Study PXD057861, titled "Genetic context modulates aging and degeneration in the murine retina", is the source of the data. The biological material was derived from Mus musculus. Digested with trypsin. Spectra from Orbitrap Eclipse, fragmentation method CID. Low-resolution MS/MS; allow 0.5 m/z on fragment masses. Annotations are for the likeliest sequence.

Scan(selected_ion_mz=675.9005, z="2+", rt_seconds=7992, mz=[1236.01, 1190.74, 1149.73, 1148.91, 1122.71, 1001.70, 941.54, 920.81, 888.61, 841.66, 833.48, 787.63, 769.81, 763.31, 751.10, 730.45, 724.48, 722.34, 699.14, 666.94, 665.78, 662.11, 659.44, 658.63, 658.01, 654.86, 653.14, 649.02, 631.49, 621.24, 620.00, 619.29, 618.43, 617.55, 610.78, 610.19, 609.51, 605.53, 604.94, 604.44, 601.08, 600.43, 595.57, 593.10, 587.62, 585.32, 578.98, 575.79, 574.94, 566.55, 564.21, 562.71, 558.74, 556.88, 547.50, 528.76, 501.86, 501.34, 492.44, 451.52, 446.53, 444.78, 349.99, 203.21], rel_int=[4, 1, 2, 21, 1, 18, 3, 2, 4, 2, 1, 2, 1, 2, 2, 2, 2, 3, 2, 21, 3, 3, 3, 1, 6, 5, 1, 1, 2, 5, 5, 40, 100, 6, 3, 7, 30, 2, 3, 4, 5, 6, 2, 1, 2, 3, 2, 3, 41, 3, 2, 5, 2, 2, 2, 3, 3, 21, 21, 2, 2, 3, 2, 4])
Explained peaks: 203.21 [y2], 617.55 [b3], 787.63 [b5], 888.61 [b6], 1001.70 [b7], 1148.91 [b8], 1236.01 [b9], 600.43 [b3-NH3], 666.94 [precursor-H2O 2+], 1149.73 [b8 isotope]
Match: (tmtpro)-ALQLGTLFSP [high]
Molecular formula: C57[13C]7H104N12[15N]2O17 | Theoretical neutral mass: 1349.7879 Da | Mass error: -1.1 ppm | Cleavages seen: 6 of 9 | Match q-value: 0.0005 | Protein: Enoyl-CoA delta isomerase 1, mitochondrial (Eci1, P42125) | Protein's organism: Mus musculus | Observed mass: 1349.786 Da | Termini: one end was not made by the enzyme | Order taken from the database: A1-Q3, L4-G5